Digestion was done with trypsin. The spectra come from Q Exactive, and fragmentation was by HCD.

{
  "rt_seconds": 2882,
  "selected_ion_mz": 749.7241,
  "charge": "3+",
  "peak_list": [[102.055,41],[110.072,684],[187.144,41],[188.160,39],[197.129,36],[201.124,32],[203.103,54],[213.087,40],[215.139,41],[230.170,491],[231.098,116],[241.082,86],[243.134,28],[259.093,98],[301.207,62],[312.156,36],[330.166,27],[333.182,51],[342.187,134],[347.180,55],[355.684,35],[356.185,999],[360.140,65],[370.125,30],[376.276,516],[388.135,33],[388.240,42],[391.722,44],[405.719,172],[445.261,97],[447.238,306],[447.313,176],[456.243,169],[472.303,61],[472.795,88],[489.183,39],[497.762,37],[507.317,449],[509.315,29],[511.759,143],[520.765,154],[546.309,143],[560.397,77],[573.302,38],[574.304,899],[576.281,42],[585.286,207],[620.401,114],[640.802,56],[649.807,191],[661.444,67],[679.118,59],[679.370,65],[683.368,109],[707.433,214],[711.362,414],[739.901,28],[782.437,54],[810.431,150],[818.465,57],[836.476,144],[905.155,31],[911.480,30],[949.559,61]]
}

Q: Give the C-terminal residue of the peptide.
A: Residue: lysine (K).

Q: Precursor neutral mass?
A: (m/z − 1.00728) × 3 = 2246.150 Da.

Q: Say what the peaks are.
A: 376.276 y1 +K[+229.1629], 507.317 y2 +M, 620.401 y3 +L, 707.433 y4 +S, 836.476 y5 +E, 949.559 y6 +I, 301.207 b1 +[+229.1629]-A, 388.240 b2 +S, 445.261 b3 +G, 574.304 b4 +E, 711.362 b5 +H, 356.185 b5 2+, 810.431 b6 +V, 405.719 b6 2+, 911.480 b7 +T, 456.243 b7 2+, 520.765 b8 2+ +E, 585.286 b9 2+ +E, 649.807 b10 2+ +E, 818.465 y5-H2O, 347.180 b5-H2O 2+, 447.238 b7-H2O 2+, 511.759 b8-H2O 2+, 576.281 b9-H2O 2+, 640.802 b10-H2O 2+, 546.309 a4, 683.368 a5, 782.437 a6, 201.124 internal VT, 203.103 internal TE-CO, 213.087 internal TE-H2O, 215.139 internal EI-CO, 231.098 internal TE, 241.082 internal EE-H2O, 243.134 internal EI, 259.093 internal EE, 312.156 internal VTE-H2O, 330.166 internal VTE, 360.140 internal TEE, 370.125 internal EEE-H2O, 388.135 internal EEE, 489.183 internal TEEE, 102.055 E immonium, 110.072 H immonium, 230.170 tag ion

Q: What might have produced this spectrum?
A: [+229.1629]-ASGEHVTEEEIESLMK[+229.1629] (99%)

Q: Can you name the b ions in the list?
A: b1, b2, b3, b4, b5, b6, b7, b8, b9 and b10.

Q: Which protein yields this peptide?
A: Troponin C, skeletal muscle (Tnnc2, P20801), residues 122 to 137.

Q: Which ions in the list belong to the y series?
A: y1, y2, y3, y4, y5 and y6.